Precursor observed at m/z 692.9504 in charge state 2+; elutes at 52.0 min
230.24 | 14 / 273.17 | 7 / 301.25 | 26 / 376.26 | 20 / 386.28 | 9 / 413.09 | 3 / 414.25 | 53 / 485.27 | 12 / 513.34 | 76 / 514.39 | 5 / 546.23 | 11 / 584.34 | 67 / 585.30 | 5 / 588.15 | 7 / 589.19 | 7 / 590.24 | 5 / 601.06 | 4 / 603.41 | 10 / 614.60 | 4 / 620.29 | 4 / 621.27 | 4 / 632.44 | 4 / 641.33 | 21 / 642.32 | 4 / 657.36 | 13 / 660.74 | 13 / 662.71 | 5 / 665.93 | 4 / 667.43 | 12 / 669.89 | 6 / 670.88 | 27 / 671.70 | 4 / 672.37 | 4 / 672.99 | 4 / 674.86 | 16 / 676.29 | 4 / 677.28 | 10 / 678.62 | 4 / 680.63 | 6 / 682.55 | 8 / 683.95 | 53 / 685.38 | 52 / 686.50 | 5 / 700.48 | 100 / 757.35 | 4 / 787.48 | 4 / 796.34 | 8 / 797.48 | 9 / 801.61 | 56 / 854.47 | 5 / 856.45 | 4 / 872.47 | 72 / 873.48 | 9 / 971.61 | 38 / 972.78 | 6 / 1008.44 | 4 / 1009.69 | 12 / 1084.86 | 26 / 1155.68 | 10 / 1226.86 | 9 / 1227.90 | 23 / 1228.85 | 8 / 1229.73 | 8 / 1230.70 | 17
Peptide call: [TMT6plex]-ALVATPGK[Acetyl]K[TMT6plex] (0.99)
Molecular formula: C58[13C]8H115N13[15N]2O16
Calculated mass: 1383.8855 Da
Source protein: Nucleolin (NCL, P19338)
Observed mass: 1383.886 Da
Order not shown by the fragments: none
Matched peaks:
m/z 273.17: a1
m/z 301.25: b1
m/z 376.26: y1
m/z 386.28: a2
m/z 414.25: b2
m/z 485.27: a3
m/z 513.34: b3
m/z 514.39: b3 13C
m/z 546.23: y2
m/z 584.34: b4
m/z 603.41: y3
m/z 667.43: b5-H2O
m/z 683.95: precursor-H2O 2+
m/z 685.38: b5
m/z 686.50: b5 13C
m/z 700.48: y4
m/z 801.61: y5
m/z 854.47: y6-H2O
m/z 872.47: y6
m/z 873.48: y6 13C
m/z 971.61: y7
m/z 972.78: y7 13C
m/z 1009.69: b8
m/z 1084.86: y8

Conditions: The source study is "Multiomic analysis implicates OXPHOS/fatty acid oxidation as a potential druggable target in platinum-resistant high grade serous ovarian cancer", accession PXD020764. Taxonomy: Homo sapiens. Paired high grade serous ovarian cancer cell lines taken from three patients before and after acquiring platinum resistance were treated with carboplatin (8 and 24 hours) or vehicle, in biological triplicate, and profiled by multiomics to find pathways linked to resistance. These runs are the acetylome of the cell lines, multiplexed as six TMT-10plex groups, each with a pooled bridge channel. Sample conditions: material: cells; health: high grade serous ovarian cancer; extract: acetyl-lysine peptide enrichment (acetylome); multiplexed conditions: cell line pairs (platinum-sensitive and resistant), carboplatin 8 h, 24 h or vehicle, plus bridge channel. Protease: trypsin. How were the spectra acquired? On Orbitrap Fusion, using CID. Expect fragment mass errors of up to 0.5 m/z.